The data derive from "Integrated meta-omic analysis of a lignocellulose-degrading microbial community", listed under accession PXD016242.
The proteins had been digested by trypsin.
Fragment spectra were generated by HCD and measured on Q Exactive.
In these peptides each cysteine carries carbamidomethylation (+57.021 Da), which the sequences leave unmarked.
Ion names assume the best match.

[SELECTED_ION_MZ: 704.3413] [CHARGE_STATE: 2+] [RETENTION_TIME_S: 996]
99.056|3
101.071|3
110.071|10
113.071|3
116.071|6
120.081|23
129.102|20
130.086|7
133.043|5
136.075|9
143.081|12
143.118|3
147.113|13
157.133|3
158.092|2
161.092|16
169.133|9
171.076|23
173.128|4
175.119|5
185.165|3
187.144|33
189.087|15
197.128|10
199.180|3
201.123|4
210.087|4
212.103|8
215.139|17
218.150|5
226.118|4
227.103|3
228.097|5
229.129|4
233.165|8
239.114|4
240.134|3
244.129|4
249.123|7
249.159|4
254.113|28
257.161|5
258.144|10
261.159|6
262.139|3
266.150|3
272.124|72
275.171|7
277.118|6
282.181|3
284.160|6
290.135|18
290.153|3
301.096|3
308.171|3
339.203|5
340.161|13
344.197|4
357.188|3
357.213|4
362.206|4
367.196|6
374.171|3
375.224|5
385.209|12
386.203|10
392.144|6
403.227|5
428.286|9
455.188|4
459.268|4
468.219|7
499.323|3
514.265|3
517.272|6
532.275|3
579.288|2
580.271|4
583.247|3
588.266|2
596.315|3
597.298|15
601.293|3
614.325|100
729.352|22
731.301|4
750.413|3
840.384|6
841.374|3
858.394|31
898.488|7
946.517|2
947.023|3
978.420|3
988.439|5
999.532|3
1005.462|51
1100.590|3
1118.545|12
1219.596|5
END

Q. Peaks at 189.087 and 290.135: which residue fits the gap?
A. The gap equals 101.048 and corresponds to threonine (T), which has a residue mass of 101.048.

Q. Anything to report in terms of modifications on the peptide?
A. No.

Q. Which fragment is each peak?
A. 101.071 is imm. Q, 120.081 is imm. F, 129.102 is y1-H2O, 130.086 is y1-NH3, 147.113 is y1, 161.092 is a2, 171.076 is b2-H2O, 187.144 is int(TL-CO), 189.087 is b2, 197.128 is int(TL-H2O), 212.103 is int(PN), 215.139 is int(TL), 233.165 is int(LF-CO), 249.123 is int(FE-CO), 257.161 is y2-H2O, 258.144 is y2-NH3, 261.159 is int(LF), 262.139 is a3, 272.124 is b3-H2O, 275.171 is y2, 277.118 is int(FE), 290.135 is b3, 340.161 is int(PNQ), 344.197 is int(TLF-H2O), 362.206 is int(TLF), 385.209 is b4-H2O, 386.203 is y3-NH3, 392.144 is int(FED), 403.227 is y3, 455.188 is int(DPNQ), 468.219 is int(PNQQ), 517.272 is y4, 532.275 is b5-H2O, 597.298 is y5-NH3, 601.293 is y10-H2O++, 614.325 is y5, 729.352 is y6, 840.384 is y7-H2O, 841.374 is y7-NH3, 858.394 is y7, 1118.545 is y9, 1219.596 is y10

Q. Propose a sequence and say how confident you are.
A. TSTLFEDPNQQK
Posterior probability: 0.99

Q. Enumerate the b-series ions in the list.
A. b2 and b3.

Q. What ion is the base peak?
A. Ion y5 is the peak at m/z 614.325: the last 5 residues (PNQQK), charge 1+.

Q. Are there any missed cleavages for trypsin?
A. Zero.